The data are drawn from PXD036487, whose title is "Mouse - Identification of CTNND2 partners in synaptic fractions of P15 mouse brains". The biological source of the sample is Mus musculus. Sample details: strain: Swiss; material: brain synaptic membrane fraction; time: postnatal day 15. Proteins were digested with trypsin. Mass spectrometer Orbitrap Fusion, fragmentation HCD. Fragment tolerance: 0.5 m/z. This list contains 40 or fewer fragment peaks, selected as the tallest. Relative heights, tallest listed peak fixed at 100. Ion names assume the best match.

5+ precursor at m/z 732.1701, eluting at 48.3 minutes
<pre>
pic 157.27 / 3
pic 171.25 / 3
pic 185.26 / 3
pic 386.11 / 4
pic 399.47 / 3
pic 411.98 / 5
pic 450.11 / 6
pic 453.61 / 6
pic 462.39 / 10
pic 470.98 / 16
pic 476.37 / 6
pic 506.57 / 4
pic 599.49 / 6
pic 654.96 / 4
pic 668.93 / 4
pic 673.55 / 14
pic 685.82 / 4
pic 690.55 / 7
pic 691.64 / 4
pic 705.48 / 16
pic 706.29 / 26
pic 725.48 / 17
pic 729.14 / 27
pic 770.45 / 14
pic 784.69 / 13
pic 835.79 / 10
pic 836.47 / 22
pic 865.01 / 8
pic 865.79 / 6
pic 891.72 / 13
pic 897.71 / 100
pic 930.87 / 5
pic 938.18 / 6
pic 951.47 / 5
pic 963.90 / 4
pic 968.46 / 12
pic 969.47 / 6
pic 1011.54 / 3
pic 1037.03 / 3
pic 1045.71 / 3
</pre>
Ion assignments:
157.27 y(1)-H2O
399.47 b(3)
450.11 y(9)²⁺
506.57 y(10)²⁺
599.49 b(5)
673.55 y(7)-NH3
690.55 y(7)
691.64 y(7) iso1
705.48 y(14)²⁺
770.45 b(7)
784.69 y(16)²⁺ or y(23)³⁺
865.01 y(26)³⁺
938.18 b(18)²⁺
951.47 b(9)-NH3
968.46 b(9)
969.47 b(9) iso1
1011.54 y(10)
Sequence: RLEAENGPTPSPGRSPLDSQASPGLMLHAGAATSQR - highly likely, 90%
PTMs: none
Formula: C152H250N50O53S
Mass error: +0.4 ppm
From protein: 3',5'-cyclic-AMP phosphodiesterase 4A (Pde4a, O89084)
Protein positions: 102-137
Organism: Mus musculus
Observed mass: 3655.814 Da
Residues whose order the peaks leave open: R1-E3, A4-E5, N6-G7, P8-T9, S11-D18, S19-S22, P23-M26, H28-A29, G30-R36